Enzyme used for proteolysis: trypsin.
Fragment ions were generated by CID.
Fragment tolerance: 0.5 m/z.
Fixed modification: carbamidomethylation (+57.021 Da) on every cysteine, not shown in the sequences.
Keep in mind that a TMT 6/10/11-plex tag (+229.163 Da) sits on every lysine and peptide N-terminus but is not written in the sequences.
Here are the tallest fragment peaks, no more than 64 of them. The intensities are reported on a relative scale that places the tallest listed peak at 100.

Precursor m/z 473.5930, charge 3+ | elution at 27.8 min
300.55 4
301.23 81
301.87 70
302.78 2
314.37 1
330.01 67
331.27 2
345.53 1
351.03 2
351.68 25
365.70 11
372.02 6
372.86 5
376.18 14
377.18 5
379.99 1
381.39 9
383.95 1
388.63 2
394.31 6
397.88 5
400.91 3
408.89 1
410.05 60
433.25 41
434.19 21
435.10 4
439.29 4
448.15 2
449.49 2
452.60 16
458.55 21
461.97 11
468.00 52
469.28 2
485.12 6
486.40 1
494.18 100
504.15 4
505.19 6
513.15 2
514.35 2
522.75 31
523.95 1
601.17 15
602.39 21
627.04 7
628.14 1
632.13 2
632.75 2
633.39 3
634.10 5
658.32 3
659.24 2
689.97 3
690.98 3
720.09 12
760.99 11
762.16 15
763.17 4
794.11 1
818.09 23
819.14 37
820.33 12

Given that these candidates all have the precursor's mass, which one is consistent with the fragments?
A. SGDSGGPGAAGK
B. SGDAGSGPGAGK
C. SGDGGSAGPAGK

Result: C, SGDGGSAGPAGK. Ion matches (b and y): 7 for A, 6 for B and 12 for C.

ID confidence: 99%
Peak labels: y1 = 376.18, y2 = 433.25, y3 = 504.15, y4 = 601.17, y4²⁺ = 301.23, y5 = 658.32, y6²⁺ = 365.70, b7 = 760.99, b7²⁺ = 381.39, b8 = 818.09, b8²⁺ = 410.05, b9²⁺ = 458.55, b10²⁺ = 494.18, y1+i = 377.18